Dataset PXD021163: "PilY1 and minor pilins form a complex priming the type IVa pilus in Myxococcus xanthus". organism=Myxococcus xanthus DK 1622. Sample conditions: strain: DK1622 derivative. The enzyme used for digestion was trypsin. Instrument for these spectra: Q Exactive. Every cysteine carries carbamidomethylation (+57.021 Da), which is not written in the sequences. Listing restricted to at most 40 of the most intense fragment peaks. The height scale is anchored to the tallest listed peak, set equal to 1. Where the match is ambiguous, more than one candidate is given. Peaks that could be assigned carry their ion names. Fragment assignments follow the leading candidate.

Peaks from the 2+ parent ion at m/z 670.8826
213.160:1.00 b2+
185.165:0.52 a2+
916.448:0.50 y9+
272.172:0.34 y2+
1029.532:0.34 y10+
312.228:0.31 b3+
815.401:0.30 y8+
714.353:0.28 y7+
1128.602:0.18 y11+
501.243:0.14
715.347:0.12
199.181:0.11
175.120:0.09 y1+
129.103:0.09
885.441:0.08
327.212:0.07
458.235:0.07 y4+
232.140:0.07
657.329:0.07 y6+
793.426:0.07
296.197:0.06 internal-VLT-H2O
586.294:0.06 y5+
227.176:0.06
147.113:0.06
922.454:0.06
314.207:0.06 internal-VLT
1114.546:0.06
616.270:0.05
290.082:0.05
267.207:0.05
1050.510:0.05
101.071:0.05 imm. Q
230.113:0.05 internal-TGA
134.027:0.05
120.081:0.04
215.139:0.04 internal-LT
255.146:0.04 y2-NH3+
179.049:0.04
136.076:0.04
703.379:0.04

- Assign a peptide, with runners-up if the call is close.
  VLVLTTGAQGEPR
Conf.: 0.99

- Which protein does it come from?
  Ribonuclease J (rnj, Q1DC87), residues 286 to 298.

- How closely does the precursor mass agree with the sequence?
  theoretical_mz=670.8803; error=+3.5 ppm.

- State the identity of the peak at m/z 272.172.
  The m/z 272.172 peak is y2+, meaning the last 2 residues (PR), charge 1+.

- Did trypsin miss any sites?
  Missed sites: 0.